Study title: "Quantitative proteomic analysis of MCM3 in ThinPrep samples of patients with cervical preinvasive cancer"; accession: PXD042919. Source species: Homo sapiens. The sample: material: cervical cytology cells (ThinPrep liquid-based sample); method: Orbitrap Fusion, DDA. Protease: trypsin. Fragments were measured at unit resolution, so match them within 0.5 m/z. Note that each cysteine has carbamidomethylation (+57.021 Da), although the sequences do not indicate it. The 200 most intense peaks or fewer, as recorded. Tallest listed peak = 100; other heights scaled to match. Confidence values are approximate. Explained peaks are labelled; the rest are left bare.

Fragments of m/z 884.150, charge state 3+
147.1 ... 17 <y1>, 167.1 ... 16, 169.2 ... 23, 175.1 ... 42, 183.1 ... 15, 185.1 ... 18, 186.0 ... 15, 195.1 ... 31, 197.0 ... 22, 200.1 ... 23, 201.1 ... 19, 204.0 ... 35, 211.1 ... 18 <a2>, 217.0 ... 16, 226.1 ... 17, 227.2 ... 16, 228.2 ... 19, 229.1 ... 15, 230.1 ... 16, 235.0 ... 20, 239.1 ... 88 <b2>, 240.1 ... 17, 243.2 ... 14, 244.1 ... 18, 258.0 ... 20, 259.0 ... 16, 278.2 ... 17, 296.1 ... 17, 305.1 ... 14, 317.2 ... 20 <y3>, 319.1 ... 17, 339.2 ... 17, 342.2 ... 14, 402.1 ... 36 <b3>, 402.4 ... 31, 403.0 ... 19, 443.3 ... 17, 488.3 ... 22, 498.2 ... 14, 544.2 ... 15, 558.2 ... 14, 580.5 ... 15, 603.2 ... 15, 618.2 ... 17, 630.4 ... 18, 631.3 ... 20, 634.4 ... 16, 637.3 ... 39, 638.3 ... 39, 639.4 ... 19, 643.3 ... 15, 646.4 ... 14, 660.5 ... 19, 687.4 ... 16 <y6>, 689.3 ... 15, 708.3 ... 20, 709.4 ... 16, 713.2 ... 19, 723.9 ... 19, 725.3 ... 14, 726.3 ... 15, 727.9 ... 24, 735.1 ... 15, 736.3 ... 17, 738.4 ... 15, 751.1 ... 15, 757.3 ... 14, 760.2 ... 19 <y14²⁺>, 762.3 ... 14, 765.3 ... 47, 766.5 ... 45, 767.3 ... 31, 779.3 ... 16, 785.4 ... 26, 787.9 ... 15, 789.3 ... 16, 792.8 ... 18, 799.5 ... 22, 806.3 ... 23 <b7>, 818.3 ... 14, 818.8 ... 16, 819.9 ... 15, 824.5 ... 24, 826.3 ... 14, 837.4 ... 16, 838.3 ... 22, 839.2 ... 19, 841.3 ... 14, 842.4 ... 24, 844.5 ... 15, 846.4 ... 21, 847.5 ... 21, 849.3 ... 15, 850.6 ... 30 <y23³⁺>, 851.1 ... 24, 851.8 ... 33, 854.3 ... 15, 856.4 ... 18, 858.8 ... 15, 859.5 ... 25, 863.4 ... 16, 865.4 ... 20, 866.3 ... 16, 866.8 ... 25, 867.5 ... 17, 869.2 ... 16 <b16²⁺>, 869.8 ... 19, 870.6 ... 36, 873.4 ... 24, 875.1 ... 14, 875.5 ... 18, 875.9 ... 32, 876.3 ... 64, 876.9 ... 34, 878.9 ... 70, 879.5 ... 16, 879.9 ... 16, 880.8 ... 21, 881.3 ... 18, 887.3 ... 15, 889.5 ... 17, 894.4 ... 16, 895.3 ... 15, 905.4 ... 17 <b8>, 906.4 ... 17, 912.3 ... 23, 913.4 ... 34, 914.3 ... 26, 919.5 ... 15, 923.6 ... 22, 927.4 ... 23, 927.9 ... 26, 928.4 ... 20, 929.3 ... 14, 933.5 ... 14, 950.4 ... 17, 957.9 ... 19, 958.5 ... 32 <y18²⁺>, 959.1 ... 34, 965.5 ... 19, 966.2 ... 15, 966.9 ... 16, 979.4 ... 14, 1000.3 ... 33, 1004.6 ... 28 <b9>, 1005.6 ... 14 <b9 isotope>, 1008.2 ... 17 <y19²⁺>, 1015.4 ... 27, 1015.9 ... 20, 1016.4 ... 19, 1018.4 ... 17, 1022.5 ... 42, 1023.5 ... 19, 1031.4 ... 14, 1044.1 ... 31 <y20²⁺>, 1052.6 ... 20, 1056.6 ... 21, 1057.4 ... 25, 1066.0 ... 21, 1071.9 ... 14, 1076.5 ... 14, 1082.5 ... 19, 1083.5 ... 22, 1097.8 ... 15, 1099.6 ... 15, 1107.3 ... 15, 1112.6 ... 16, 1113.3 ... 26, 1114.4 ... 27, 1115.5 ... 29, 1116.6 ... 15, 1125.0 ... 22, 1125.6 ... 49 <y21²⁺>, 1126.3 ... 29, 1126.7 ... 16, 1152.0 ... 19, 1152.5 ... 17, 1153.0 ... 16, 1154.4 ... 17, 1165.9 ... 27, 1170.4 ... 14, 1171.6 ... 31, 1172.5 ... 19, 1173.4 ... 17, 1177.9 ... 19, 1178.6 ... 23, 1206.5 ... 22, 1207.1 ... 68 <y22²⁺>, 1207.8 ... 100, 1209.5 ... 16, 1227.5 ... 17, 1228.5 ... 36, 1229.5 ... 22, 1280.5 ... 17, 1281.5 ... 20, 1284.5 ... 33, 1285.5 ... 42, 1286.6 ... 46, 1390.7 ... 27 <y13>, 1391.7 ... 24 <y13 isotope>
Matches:
1. THYYAVAVVKKGGSFQLNELQGLK, probability 90%
Modified residues: none; Chemical formula: C122H192N32O34; Monoisotopic mass: 2649.4279 Da; Intensity explained: 13%; Bond coverage: 15 of 23; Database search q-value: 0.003; Organism: Homo sapiens